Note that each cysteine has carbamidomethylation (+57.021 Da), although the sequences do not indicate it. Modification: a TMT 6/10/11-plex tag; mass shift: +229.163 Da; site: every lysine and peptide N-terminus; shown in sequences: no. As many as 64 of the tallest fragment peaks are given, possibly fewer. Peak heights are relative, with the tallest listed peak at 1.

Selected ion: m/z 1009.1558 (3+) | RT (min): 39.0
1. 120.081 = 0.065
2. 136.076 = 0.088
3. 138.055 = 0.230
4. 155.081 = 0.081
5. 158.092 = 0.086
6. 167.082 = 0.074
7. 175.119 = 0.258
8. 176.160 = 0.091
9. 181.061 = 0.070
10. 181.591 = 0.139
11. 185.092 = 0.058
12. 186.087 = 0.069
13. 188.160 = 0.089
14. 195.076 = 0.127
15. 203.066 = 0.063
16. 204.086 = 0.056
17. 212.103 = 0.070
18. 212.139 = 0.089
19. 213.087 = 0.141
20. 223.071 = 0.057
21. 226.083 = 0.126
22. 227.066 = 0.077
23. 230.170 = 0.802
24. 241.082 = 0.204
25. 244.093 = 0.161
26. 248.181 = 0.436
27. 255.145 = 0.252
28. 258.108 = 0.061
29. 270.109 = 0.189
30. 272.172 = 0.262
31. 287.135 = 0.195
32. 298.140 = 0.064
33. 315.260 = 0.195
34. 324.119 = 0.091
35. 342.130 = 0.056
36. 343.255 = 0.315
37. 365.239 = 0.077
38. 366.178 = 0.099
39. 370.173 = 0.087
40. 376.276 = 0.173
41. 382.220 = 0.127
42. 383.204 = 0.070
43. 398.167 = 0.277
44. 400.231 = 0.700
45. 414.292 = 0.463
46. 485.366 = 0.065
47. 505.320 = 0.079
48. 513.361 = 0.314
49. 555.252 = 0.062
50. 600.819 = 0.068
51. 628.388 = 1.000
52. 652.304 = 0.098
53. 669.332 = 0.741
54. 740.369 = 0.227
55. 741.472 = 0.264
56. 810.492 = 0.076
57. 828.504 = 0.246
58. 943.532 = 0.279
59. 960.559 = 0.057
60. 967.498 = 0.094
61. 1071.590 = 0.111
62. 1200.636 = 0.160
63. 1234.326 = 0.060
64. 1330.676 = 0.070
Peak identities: b4 (628.388), whole tag (230.170), y6 (669.332), y3 (400.231), b2 (414.292), b1 (343.255), b3 (513.361), b7 (943.532), int. PGDQ (398.167), b5 (741.472), y2 (272.172), y1 (175.119), y2-NH3 (255.145), b6 (828.504), y7 (740.369), a1 (315.260), int. PGD (270.109), int. DQ (244.093), b9 (1200.636), y3-H2O (382.220), b8 (1071.590), y6-NH3 (652.304), y9 (967.498), y1-NH3 (158.092), int. PG (155.081), b6-H2O (810.492), y3-NH3 (383.204), int. GQ (186.087), a3 (485.366), int. SD (203.066), y5-NH3 (555.252), int. QE (258.108)
Putative peptide: IAVDLSDQEEETAGQNENLAPGDQPR
Confidence: almost certain
Next best: none in contention
Mods: only the fixed ones | Chemical formula: C122[13C]4H202N35[15N]O50 | Monoisotopic mass: 3024.4475 Da | Bond coverage: 15 of 25 | Source protein: tRNA (guanine(26)-N(2))-dimethyltransferase (Trmt1, A0A140UHW6) | Protein's organism: Rattus norvegicus | Residues the ladder does not order: E10-E17, N18-L19, P21-D23

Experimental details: organism=Rattus norvegicus. Protease for the digest: trypsin. MS instrument: Orbitrap Fusion | fragmentation: HCD.